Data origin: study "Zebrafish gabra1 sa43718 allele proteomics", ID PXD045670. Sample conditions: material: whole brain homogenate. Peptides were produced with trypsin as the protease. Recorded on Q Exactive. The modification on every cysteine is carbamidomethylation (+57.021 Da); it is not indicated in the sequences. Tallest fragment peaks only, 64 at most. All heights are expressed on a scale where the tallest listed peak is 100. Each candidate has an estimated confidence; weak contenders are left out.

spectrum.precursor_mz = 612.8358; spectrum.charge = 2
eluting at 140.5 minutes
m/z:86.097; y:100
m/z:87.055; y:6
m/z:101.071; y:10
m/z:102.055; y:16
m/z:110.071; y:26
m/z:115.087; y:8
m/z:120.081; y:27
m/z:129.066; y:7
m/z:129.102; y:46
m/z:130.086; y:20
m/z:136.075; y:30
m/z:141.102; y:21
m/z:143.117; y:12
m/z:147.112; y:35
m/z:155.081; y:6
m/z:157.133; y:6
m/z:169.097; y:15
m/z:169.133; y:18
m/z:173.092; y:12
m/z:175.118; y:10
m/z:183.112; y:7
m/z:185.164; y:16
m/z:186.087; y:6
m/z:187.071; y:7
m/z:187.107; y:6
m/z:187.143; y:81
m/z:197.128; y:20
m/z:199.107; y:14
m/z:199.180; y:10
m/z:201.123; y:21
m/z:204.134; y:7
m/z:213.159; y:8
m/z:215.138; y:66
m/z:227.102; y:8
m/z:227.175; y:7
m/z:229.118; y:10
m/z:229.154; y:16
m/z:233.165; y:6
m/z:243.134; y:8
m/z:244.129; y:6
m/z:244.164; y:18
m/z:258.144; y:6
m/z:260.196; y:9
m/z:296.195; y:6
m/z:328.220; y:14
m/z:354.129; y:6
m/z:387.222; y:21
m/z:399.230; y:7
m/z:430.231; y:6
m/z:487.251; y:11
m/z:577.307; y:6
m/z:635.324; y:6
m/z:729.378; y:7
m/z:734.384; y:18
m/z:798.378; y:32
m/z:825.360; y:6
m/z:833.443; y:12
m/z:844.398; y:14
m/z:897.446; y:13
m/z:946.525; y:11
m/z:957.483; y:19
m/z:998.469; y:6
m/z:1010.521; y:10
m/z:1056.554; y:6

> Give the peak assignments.
147.112 = y(1); 260.196 = y(2); 798.378 = y(6); 897.446 = y(7); 1010.521 = y(8); 215.138 = b(2); 328.220 = b(3); 129.102 = y(1)-H2O; 130.086 = y(1)-NH3; 734.384 = y(6)-CH4SO; 833.443 = y(7)-CH4SO; 197.128 = b(2)-H2O; 187.143 = a(2); 185.164 = internal-LV-CO; 199.180 = internal-LL-CO; 213.159 = internal-LV; 227.175 = internal-LL; 86.097 = imm(L/I); 87.055 = imm(N); 136.075 = imm(Y)

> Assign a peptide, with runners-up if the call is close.
TLLVYNM[Oxidation]NLK (0.99)
Another precursor seems to contribute: APVLDIEGPEGK [z=2] - 169.097 = b(2); 204.134 = y(2); 430.231 = y(4); 487.251 = y(5); 729.378 = y(7); 844.398 = y(8); 957.483 = y(9); 1056.554 = y(10)